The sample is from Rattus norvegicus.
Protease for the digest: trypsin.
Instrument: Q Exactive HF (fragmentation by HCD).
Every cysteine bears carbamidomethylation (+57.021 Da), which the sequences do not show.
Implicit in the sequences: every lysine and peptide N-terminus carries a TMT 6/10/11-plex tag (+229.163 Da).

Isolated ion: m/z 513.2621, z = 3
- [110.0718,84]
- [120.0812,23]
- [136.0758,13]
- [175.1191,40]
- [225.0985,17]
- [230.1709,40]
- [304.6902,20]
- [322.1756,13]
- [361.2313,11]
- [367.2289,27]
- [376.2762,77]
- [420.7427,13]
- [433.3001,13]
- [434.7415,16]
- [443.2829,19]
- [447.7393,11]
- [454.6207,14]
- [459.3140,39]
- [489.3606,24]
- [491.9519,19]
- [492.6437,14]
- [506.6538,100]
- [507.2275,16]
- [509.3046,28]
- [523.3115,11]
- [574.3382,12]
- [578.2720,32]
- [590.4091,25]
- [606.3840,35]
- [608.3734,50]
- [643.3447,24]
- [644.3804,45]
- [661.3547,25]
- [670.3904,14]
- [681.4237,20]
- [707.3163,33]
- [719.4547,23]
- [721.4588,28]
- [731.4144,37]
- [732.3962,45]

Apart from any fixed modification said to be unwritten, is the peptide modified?
Modifications to report: none.

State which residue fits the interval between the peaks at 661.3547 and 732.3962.
The spacing of 71.0415 matches alanine (A), whose residue mass is 71.0371.

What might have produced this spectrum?
AAAMSAVEAATCR
Certainty: firm
Lower-ranked matches: -

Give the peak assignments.
- y1, 175.1191
- tag ion, 230.1709
- b3, 443.2829
- y4, 507.2275
- y5, 578.2720
- b5-18, 643.3447
- b5, 661.3547
- y6, 707.3163
- b6, 732.3962
Further peaks fit a co-eluting peptide: HAAVLVETIK (3+), giving y1 376.2762, y2 489.3606, b3 509.3046, y3 590.4091, b4 608.3734, y4 719.4547, b5 721.4588